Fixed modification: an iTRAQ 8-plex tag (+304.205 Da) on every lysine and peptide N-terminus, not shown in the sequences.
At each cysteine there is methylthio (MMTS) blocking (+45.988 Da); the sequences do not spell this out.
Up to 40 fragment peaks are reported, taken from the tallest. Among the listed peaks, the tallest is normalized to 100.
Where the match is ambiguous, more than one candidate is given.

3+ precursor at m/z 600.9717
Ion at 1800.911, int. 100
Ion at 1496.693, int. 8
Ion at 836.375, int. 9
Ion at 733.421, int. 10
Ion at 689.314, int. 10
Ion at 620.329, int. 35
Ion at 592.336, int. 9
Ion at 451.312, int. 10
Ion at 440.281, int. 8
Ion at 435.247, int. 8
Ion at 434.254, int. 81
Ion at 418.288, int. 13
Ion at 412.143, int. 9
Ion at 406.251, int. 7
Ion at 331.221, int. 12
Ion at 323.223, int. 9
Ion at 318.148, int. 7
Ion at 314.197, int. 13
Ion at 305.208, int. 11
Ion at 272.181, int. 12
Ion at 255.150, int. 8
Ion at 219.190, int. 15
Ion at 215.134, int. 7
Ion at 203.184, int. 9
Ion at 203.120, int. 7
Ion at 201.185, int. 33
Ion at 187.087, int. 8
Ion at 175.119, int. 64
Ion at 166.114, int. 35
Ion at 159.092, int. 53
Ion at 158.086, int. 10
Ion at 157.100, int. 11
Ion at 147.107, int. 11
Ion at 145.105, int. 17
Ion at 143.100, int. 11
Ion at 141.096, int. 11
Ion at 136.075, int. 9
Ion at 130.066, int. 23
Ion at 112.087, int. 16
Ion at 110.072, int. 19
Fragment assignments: y_1 (175.119); y_2 (331.221); y_2^2 (166.114); b_1 (434.254); b_2 (620.329); b_3 (733.421); y_2-NH3 (314.197); y_6-NH3 (836.375); a_2 (592.336); parent (1800.911); R-NH3 immonium (112.087); W immonium (159.092)
Best match: EWLTNFMEDRR [confident, 99%]
Mods: only the fixed ones
Molecular formula: C72[13C]7H121N22[15N]O23S
Calculated monoisotopic mass: 1799.8932 Da
Error: +0.1 ppm
Explained intensity: 58%
Cleavages seen: 5 of 10

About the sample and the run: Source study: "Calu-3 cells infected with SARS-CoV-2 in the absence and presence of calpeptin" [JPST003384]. Organism of origin: Homo sapiens. Sample conditions: strain: Calu-3; material: cells. The enzyme used for digestion was trypsin. Instrument: TripleTOF 5600.